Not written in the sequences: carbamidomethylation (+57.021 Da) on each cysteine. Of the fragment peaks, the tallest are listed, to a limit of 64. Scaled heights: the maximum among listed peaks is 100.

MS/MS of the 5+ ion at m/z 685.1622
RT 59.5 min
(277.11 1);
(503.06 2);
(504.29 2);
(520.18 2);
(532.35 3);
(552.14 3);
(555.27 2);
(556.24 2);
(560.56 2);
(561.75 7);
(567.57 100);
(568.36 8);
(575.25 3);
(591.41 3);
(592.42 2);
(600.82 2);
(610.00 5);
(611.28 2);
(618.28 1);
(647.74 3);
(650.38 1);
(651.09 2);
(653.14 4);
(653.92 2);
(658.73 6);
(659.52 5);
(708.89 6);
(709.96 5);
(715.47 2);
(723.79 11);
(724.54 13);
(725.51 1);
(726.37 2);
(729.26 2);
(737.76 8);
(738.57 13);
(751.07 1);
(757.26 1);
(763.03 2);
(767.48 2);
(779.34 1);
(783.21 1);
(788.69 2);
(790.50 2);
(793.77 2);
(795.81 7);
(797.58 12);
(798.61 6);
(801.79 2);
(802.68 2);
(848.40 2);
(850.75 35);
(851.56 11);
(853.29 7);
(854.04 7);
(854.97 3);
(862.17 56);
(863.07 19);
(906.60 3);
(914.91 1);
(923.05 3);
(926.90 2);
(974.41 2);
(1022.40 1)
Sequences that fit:
1. QLVHHFEIDVDIFEPQGISKLDAQASFLPK 0.90
PTMs: none | Elemental formula: C158H241N39O46 | Theoretical neutral mass: 3420.7718 Da | Error: +0.8 ppm | Share of listed intensity explained: 53% | Backbone bonds with an ion: 5 of 29 | Organism: Homo sapiens | Observed mass: 3420.775 Da | Residues whose order the peaks leave open: Q1-I12, P15-Q16, G17-A25, S26-K30
Peak labels:
* 567.57 = y16^3
* 591.41 = y5
* 592.42 = y5 M+1
* 723.79 = b12^2
* 737.76 = y14^2
* 797.58 = b13^2
* 850.75 = y16^2
* 862.17 = b14^2

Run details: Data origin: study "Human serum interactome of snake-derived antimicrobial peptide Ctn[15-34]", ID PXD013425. The origin of the sample is Homo sapiens. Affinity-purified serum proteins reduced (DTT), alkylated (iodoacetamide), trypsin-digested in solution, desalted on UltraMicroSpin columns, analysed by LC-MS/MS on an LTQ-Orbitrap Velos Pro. For digestion, trypsin was used. Mass spectrometer LTQ Orbitrap Velos, fragmentation CID. Fragments were measured at unit resolution, so match them within 0.5 m/z.